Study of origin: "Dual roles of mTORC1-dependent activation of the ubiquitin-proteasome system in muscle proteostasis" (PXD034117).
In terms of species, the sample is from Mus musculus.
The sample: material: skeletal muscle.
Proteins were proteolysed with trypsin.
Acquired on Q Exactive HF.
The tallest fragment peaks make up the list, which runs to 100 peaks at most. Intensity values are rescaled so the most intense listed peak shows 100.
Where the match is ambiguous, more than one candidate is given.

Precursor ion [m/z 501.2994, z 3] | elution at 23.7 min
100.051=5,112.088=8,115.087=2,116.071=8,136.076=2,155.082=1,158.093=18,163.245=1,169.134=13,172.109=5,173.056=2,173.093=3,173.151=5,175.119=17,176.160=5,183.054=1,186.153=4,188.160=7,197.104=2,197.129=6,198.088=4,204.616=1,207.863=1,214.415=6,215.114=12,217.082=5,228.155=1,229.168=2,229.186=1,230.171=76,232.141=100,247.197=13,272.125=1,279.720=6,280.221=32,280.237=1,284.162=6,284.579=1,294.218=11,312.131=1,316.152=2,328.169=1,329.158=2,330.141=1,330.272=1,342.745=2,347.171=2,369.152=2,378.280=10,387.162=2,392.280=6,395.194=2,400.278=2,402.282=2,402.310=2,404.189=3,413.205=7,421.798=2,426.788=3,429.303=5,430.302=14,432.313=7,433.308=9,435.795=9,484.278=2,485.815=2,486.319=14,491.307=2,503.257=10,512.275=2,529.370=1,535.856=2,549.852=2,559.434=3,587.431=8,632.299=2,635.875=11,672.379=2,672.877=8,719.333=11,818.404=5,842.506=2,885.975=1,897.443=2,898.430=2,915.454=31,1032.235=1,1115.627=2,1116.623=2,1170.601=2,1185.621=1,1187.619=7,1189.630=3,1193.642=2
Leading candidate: [TMT6plex]-K[TMT6plex]PVSEVGDGR
Match confidence: confident, 99%
Molecular formula: C59[13C]8H114N16[15N]2O20 | Precursor mass error: +6.5 ppm | Intensity explained: 63% | Bond coverage: 9 of 9 | Protein's organism: Mus musculus | Neutral mass: 1500.876 Da | Residues whose order the peaks leave open: none
Peak labels: 175.12 is y1, 232.14 is y2, 347.17 is y3, 404.19 is y4, 503.26 is y5, 632.30 is y6, 719.33 is y7, 818.40 is y8, 915.45 is y9, 587.43 is b1, 294.22 is b1^2, 342.75 is b2^2, 392.28 is b3^2, 435.80 is b4^2, 549.85 is b6^2, 635.88 is b8^2, 158.09 is y1-NH3, 215.11 is y2-NH3, 329.16 is y3-H2O, 330.14 is y3-NH3, 387.16 is y4-NH3, 897.44 is y9-H2O, 898.43 is y9-NH3, 426.79 is b4-H2O^2, 491.31 is b5-H2O^2, 559.43 is a1, 169.13 is int. PV-CO, 173.06 is int. GD, 197.13 is int. PV, 217.08 is int. SE, 272.13 is int. VGD, 284.16 is int. PVS, 316.15 is int. VSE, 413.21 is int. PVSE, 512.28 is int. PVSEV, 112.09 is imm R-NH3, 230.17 is intact tag